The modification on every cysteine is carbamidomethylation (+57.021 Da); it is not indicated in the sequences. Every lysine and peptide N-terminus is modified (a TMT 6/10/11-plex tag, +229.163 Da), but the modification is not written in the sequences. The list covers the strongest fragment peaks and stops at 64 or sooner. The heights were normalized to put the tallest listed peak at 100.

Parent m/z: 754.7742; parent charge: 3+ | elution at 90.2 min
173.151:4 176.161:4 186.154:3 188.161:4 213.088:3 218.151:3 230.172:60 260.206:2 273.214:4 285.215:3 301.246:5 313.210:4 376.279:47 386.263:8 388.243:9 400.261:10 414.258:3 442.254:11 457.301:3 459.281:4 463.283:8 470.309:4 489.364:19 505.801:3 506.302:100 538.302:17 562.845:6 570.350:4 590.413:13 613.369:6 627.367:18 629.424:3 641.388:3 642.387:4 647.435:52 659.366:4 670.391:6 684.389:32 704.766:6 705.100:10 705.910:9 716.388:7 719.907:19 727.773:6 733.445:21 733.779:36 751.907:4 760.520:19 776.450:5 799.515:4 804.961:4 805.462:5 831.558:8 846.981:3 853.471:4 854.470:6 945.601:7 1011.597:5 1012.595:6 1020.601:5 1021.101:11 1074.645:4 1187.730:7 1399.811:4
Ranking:
- M[+15.9949]EKPDIENALGTIK (0.99)
Mass error: +4.3 ppm | Matched intensity: 50% | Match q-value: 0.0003 | Precursor neutral mass: 2261.301 Da | Order taken from the database: M1-K3, P4-D5
Identified fragments:
230.172: intact tag
376.279: y1
442.254: b2-CH4SO
489.364: y2
538.302: b5++
570.350: internal KPD
590.413: y3
629.424: y4-H2O
647.435: y4
659.366: b7++
716.388: b8++
733.445: p-CH4SO+++
733.779: p-CH4SO+++ 13C
751.907: b9++
760.520: y5
799.515: b3-CH4SO
831.558: y6
945.601: y7
1011.597: b5-CH4SO
1012.595: b5-CH4SO 13C
1074.645: y8
1187.730: y9
1399.811: y11

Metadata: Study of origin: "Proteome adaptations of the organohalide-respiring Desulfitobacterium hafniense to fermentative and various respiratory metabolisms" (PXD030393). The sample originates from Desulfitobacterium hafniense DCB-2. Conditions of this sample: strain: DCB-2; material: cells; extract: OFF-Gel peptide fraction; fraction: 03. Digestion protease: trypsin. Fragment spectra were generated by HCD and measured on Orbitrap Fusion Lumos.